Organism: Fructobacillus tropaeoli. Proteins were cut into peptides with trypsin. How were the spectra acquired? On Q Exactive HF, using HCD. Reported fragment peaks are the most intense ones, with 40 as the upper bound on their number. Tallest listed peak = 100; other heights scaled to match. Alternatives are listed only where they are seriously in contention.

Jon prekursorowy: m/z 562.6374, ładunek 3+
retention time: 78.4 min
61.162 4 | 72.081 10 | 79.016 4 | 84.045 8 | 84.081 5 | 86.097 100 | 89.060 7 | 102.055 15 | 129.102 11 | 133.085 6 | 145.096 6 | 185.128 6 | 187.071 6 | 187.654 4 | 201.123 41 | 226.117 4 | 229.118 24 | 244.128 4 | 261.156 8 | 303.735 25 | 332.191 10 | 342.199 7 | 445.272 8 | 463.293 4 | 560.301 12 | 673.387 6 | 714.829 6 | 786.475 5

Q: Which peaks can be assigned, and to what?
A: y2+ +NK = 261.156; y3+ +A = 332.191; y4+ +L = 445.272; y5+ +D = 560.301; y6+ +L = 673.387; y7+ +L = 786.475; b2+ +DL = 229.118; b3+ +I = 342.199; y1-H2O+ = 129.102; y2-NH3+ = 244.128; a2+ = 201.123; internal IA = 185.128; internal GE = 187.071; imm. E-H2O = 84.045; imm. K-NH3 = 84.081; imm. L/I = 86.097; imm. E = 102.055

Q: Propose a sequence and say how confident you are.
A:
- DLIATAGEELLDLANK [99%]

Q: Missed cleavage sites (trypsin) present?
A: Zero.

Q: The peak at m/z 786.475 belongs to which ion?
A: The peak at m/z 786.475 is the ion y7+, which here means the last 7 residues (LLDLANK), charge 1+.

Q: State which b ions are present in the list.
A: b2 and b3.